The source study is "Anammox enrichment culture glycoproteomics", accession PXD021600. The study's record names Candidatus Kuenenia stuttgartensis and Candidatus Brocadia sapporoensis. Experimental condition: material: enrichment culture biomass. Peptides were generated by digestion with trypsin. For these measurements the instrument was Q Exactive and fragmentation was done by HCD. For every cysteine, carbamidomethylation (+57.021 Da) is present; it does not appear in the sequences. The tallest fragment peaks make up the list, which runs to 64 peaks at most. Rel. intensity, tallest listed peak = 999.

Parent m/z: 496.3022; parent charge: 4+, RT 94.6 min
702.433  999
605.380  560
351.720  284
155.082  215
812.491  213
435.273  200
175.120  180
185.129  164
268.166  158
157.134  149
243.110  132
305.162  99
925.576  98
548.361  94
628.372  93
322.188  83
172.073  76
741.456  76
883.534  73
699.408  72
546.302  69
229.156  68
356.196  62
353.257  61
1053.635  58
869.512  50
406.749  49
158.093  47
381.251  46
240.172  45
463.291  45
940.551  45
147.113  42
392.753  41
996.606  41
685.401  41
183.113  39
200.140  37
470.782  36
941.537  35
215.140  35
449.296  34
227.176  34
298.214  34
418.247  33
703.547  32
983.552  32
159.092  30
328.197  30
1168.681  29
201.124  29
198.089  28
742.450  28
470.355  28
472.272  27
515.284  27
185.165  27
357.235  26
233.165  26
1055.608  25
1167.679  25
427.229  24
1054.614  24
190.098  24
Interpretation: KKEEILAIAGNIPGIIFR
Conf.: very strong
Could also be: nothing close
Chemical formula: C92H156N24O24
Theoretical neutral mass: 1981.1724 Da
Precursor error: +3.7 ppm
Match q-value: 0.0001
Measured neutral mass: 1981.180 Da
Assignments: 702.433 y6; 605.380 y5; 351.720 y6++; 155.082 int(PG); 812.491 b7; 435.273 y3; 175.120 y1; 185.129 int(LA); 268.166 int(IPG); 157.134 int(LA-CO); 243.110 int(AGN); 305.162 y2-NH3; 925.576 b8; 548.361 y4; 628.372 b5; 322.188 y2; 172.073 int(GN); 741.456 b6; 356.196 int(IAGN); 1053.635 b10; 406.749 b7++; 158.093 y1-NH3; 381.251 int(IPGI); 240.172 b2-NH3; 463.291 b8++; 996.606 b9; 685.401 y6-NH3; 227.176 int(IL); 298.214 int(ILA); 418.247 y3-NH3; 1168.681 b11 isotope; 515.284 b4; 1167.679 b11